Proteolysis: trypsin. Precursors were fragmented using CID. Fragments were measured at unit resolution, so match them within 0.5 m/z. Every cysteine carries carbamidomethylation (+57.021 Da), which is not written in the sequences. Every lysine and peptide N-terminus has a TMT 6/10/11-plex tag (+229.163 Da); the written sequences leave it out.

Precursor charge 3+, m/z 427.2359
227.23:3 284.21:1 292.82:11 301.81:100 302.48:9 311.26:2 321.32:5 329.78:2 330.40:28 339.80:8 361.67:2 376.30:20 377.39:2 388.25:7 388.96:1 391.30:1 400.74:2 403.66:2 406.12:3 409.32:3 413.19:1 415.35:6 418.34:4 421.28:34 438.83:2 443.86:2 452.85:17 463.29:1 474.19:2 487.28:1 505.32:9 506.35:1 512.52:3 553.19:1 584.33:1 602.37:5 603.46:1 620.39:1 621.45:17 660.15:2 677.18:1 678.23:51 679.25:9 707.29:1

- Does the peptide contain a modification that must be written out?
  None.

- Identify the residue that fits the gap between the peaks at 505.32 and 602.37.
  With a residue mass of 97.05, proline (P) matches the gap of 97.05.

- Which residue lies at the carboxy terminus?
  That is lysine (K).

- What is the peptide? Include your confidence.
  EDFGPEK
P(correct): 0.99
Alternatives: none

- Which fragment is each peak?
  301.81 y(3)++
678.23 b(4)+
421.28 p-H2O+++
330.40 y(4)++
376.30 y(1)+
621.45 b(3)+
452.85 b(6)++
679.25 b(4)+ isotope
505.32 y(2)+
339.80 b(4)++
388.25 b(5)++
321.32 y(4)-H2O++
602.37 y(3)+
474.19 b(2)+
403.66 y(5)++
377.39 y(1)+ isotope
603.46 y(3)+ isotope
506.35 y(2)+ isotope

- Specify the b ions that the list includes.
  b2, b3, b4, b5 and b6.

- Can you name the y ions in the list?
  y1, y2, y3, y4 and y5.